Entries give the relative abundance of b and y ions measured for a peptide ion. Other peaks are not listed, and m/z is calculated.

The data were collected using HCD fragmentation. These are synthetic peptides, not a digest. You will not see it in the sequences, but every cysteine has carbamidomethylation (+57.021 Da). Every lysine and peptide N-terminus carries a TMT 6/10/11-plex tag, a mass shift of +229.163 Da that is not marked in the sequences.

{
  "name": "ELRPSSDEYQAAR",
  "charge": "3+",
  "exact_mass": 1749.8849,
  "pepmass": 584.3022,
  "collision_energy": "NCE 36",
  "peaks": {"175.119": [759, "y(1)"],"246.156": [130, "y(2)"],"314.703": [120, "b(3)^2+"],"317.193": [240, "y(3)"],"359.213": [20, "b(1)"],"363.229": [130, "b(4)^2+"],"406.745": [80, "b(5)^2+"],"445.252": [260, "y(4)"],"450.261": [60, "b(6)^2+"],"507.775": [999, "b(7)^2+"],"572.296": [549, "b(8)^2+"]}
}

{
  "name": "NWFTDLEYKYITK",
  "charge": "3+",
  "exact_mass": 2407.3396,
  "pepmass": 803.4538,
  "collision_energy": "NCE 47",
  "peaks": {"344.213": [999, "b(1)"],"376.276": [350, "y(1)"],"477.323": [340, "y(2)"],"530.292": [330, "b(2)"],"590.407": [140, "y(3)"],"637.400": [30, "y(6)^2+"],"677.361": [150, "b(3)"],"753.471": [130, "y(4)"],"778.409": [40, "b(4)"],"893.435": [340, "b(5)"],"1006.520": [60, "b(6)"],"1135.562": [80, "b(7)"],"1298.625": [20, "b(8)"]}
}

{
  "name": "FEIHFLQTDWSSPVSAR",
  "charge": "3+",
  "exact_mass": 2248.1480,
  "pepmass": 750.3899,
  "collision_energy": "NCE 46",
  "peaks": {"175.119": [150, "y(1)"],"246.156": [40, "y(2)"],"333.188": [50, "y(3)"],"377.239": [150, "b(1)"],"378.716": [310, "b(4)^2+"],"432.257": [10, "y(4)"],"452.250": [40, "b(5)^2+"],"506.281": [999, "b(2)"],"529.309": [90, "y(5)"],"616.341": [50, "y(6)"],"619.365": [759, "b(3)"],"703.373": [80, "y(7)"],"756.424": [120, "b(4)"],"889.453": [110, "y(8)"],"903.493": [10, "b(5)"],"1004.480": [20, "y(9)"],"1105.527": [20, "y(10)"]}
}

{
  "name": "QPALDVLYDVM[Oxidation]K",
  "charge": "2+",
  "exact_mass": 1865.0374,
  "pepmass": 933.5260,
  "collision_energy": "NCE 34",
  "peaks": {"358.229": [999, "b(1)"],"376.276": [170, "y(1)"],"455.282": [20, "b(2)"],"523.311": [60, "y(2)"],"526.319": [100, "b(3)"],"622.380": [110, "y(3)"],"639.403": [90, "b(4)"],"737.406": [60, "y(4)"],"754.430": [250, "b(5)"],"754.915": [20, "y(11)^2+"],"853.498": [110, "b(6)"],"900.470": [50, "y(5)"],"966.582": [70, "b(7)"],"1013.554": [30, "y(6)"],"1112.622": [30, "y(7)"],"1129.646": [20, "b(8)"],"1227.649": [20, "y(8)"],"1244.672": [70, "b(9)"],"1343.741": [20, "b(10)"],"1508.823": [40, "y(11)"]}
}

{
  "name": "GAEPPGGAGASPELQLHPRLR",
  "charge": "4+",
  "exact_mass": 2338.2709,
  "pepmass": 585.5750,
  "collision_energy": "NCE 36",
  "peaks": {"175.119": [160, "y(1)"],"271.182": [20, "y(4)^2+"],"287.192": [130, "b(1)"],"288.203": [50, "y(2)"],"339.712": [20, "y(5)^2+"],"358.229": [400, "b(2)"],"396.254": [10, "y(6)^2+"],"460.283": [80, "y(7)^2+"],"487.271": [999, "b(3)"],"516.825": [80, "y(8)^2+"],"541.357": [90, "y(4)"],"581.346": [50, "y(9)^2+"],"584.324": [220, "b(4)"]}
}

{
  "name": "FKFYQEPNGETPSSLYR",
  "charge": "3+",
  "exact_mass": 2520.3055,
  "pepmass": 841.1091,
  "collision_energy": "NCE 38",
  "peaks": {"175.119": [457, "y(1)"],"338.182": [71, "y(2)"],"367.752": [185, "b(2)^2+"],"377.239": [128, "b(1)"],"441.286": [357, "b(3)^2+"],"451.266": [43, "y(3)"],"522.818": [500, "b(4)^2+"],"538.298": [100, "y(4)"],"586.847": [942, "b(5)^2+"],"610.799": [57, "y(11)^2+"],"625.330": [71, "y(5)"],"651.368": [999, "b(6)^2+"],"699.895": [143, "b(7)^2+"],"722.383": [485, "y(6)"],"756.916": [128, "b(8)^2+"],"785.427": [128, "b(9)^2+"],"823.431": [328, "y(7)"],"849.948": [200, "b(10)^2+"],"881.565": [128, "b(3)"],"900.472": [86, "b(11)^2+"],"952.473": [57, "y(8)"],"1009.495": [243, "y(9)"],"1044.628": [71, "b(4)"],"1073.044": [43, "y(16)^2+"],"1123.538": [171, "y(10)"],"1172.687": [114, "b(5)"],"1174.104": [71, "b(16)^2+"],"1220.591": [557, "y(11)"],"1301.729": [100, "b(6)"],"1349.633": [57, "y(12)"],"1477.692": [29, "y(13)"]}
}

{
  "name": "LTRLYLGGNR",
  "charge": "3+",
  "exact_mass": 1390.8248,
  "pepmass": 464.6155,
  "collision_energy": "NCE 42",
  "peaks": {"175.119": [686, "y(1)"],"289.162": [50, "y(2)"],"300.705": [323, "b(3)^2+"],"343.254": [484, "b(1)"],"346.183": [111, "y(3)"],"357.247": [50, "b(4)^2+"],"403.205": [999, "y(4)"],"438.779": [222, "b(5)^2+"],"444.302": [262, "b(2)"],"474.772": [61, "y(8)^2+"],"495.321": [40, "b(6)^2+"],"516.289": [737, "y(5)"],"523.832": [151, "b(7)^2+"],"525.296": [91, "y(9)^2+"],"552.342": [71, "b(8)^2+"],"609.364": [202, "b(9)^2+"],"679.352": [504, "y(6)"],"792.436": [313, "y(7)"],"948.537": [40, "y(8)"]}
}

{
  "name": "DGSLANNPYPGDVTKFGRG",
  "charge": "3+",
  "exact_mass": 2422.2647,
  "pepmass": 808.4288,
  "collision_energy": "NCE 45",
  "peaks": {"232.140": [30, "y(2)"],"289.162": [90, "y(3)"],"345.197": [480, "b(1)"],"402.219": [190, "b(2)"],"436.230": [80, "y(4)"],"489.251": [999, "b(3)"],"497.306": [50, "y(7)^2+"],"602.335": [889, "b(4)"],"631.856": [50, "y(10)^2+"],"673.372": [679, "b(5)"],"787.415": [519, "b(6)"],"901.458": [280, "b(7)"],"993.604": [140, "y(7)"],"1108.631": [40, "y(8)"],"1262.705": [100, "y(10)"]}
}

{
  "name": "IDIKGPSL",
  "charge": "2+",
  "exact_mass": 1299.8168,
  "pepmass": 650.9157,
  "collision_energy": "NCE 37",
  "peaks": {"316.187": [60, "y(3)"],"343.254": [300, "b(1)"],"373.208": [40, "y(4)"],"458.281": [999, "b(2)"],"464.815": [480, "b(4)^2+"],"493.326": [370, "b(5)^2+"],"541.852": [60, "b(6)^2+"],"571.365": [400, "b(3)"],"585.368": [330, "b(7)^2+"],"730.466": [350, "y(5)"],"843.550": [450, "y(6)"],"928.623": [40, "b(4)"],"958.577": [350, "y(7)"],"985.645": [30, "b(5)"]}
}